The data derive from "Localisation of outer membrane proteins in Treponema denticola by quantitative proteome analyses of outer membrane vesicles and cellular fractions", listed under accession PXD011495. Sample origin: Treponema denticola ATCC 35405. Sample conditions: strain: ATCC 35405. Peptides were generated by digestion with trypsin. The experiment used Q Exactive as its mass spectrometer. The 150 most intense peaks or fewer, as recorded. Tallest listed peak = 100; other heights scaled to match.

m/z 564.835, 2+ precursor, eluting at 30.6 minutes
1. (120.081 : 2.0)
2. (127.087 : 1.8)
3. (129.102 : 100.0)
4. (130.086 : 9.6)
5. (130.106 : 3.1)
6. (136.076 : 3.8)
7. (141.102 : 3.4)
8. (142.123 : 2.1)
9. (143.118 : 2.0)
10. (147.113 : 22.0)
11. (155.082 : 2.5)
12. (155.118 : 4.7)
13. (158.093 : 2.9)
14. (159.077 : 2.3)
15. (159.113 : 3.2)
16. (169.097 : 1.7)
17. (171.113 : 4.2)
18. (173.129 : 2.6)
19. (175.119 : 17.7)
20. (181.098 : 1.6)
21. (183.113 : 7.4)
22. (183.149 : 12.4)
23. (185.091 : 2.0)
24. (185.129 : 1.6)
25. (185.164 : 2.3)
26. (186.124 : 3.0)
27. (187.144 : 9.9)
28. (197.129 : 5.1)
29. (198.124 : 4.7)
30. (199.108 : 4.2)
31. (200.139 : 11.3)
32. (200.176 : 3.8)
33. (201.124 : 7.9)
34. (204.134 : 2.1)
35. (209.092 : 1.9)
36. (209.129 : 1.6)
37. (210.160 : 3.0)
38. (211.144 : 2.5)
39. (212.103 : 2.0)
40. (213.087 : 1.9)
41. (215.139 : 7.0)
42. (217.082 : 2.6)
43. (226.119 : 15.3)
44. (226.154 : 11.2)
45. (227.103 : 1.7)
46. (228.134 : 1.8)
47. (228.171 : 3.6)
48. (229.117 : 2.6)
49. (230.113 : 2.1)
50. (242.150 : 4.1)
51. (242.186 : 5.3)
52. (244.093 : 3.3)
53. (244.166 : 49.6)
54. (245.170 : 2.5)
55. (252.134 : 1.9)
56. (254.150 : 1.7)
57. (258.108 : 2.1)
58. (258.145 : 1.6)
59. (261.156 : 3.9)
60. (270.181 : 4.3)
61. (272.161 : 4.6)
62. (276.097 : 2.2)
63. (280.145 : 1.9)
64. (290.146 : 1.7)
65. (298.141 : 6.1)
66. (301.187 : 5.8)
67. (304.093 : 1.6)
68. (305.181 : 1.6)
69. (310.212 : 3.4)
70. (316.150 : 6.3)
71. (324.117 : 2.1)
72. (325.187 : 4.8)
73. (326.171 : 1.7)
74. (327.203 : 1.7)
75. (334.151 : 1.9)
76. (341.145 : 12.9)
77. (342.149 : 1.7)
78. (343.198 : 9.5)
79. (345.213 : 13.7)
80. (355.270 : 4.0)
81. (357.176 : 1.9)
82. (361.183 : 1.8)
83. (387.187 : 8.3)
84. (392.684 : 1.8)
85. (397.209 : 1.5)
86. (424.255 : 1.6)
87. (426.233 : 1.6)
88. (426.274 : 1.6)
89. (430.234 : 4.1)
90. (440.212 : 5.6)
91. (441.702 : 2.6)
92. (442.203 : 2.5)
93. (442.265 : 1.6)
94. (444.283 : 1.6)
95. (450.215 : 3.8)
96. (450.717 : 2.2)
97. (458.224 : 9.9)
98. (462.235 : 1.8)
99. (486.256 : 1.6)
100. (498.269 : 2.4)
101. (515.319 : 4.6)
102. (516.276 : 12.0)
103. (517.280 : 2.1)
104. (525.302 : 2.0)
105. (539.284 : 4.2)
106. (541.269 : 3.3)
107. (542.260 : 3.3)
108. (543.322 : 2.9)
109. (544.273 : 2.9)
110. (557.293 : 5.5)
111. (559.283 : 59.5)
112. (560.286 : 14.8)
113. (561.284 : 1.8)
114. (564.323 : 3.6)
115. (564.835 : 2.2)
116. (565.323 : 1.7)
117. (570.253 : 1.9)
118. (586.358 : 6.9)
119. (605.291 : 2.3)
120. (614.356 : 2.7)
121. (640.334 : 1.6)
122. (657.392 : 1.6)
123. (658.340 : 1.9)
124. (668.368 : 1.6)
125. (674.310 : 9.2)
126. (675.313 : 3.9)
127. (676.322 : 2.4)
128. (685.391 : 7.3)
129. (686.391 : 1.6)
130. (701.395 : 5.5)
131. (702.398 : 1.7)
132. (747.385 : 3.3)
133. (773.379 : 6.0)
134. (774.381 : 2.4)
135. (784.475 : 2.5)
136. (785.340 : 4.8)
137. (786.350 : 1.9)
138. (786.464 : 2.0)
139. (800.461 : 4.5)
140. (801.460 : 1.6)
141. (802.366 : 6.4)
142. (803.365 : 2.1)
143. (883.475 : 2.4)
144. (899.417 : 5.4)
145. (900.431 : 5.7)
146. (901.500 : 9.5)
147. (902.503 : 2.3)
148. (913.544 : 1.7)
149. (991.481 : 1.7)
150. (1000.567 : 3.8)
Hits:
1. KVDTVAAVTPK	firm, 99%
PTMs: none
Molecular formula: C50H89N13O16
Bond coverage: 9 of 10
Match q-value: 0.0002
Taxon: Treponema denticola
Order taken from the database: T4-V5
Peak labels: y1-H2O 129.102, y2 244.166, y1 147.113, y3 345.213, y2-H2O 226.154, y1-NH3 130.086, y9 901.500, b3 343.198, int DTVA 387.187, b7 685.391, y6 586.358, int VDT 316.150, int VDT-H2O 298.141, b3-H2O 325.187, b5++ 272.161, y5 515.319, int VAA 242.150, a2 200.176, y10 1000.567, b2 228.171, y1-H2O iso1 130.106, b2-H2O 210.160, b6 614.356, b2-NH3 211.144, y2 iso1 245.170, y9 iso1 902.503, p++ 564.835, b5-H2O 525.302, y8 786.464, y3-H2O 327.203, b3-NH3 326.171, b7 iso1 686.391, b7-NH3 668.368, y4-H2O 426.274, y4 444.283, a7 657.392, b4-H2O 426.233